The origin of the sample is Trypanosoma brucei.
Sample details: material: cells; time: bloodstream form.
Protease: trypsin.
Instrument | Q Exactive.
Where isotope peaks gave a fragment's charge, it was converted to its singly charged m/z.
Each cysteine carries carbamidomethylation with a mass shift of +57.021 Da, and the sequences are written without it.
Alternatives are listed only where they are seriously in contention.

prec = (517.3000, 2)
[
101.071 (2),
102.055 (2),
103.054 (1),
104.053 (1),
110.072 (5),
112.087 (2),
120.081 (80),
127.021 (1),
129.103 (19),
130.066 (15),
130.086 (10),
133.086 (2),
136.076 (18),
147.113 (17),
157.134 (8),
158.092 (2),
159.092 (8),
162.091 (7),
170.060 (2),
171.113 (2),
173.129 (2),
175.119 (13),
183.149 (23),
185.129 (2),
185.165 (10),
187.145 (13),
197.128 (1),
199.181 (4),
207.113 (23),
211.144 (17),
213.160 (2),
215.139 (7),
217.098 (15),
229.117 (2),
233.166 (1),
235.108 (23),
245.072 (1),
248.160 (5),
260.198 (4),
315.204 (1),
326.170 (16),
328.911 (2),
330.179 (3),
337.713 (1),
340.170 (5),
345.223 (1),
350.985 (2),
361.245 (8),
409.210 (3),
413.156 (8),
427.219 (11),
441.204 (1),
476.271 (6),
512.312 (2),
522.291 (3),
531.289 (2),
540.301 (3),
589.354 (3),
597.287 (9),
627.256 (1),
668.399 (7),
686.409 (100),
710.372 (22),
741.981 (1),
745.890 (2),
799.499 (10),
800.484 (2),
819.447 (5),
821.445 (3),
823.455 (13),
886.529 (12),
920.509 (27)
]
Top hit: FSLPLDTLK
Probability: 99%
Modified residues: none; Molecular formula: C49H80N10O14; Theoretical neutral mass: 1032.5855 Da; Precursor error: -0.1 ppm; Bonds covered: 8 of 8; Protein match: Uncharacterized protein (Tb10.6k15.3930, Q38AS3); Location: 236-244; Observed mass: 1032.585 Da; Order taken from the database: none
Matched peaks:
m/z 147.113: y1
m/z 260.198: y2
m/z 361.245: y3
m/z 476.271: y4
m/z 589.354: y5
m/z 686.409: y6
m/z 799.499: y7
m/z 886.529: y8
m/z 235.108: b2
m/z 129.103: y1-H2O
m/z 130.086: y1-NH3
m/z 668.399: y6-H2O
m/z 217.098: b2-H2O
m/z 330.179: b3-H2O
m/z 207.113: a2
m/z 183.149: int. LP-CO
m/z 187.145: int. TL-CO
m/z 197.128: int. TL-H2O
m/z 211.144: int. LP
m/z 215.139: int. TL
m/z 229.117: int. LD
m/z 326.170: int. PLD
m/z 427.219: int. PLDT
m/z 540.301: int. PLDTL
m/z 120.081: F immonium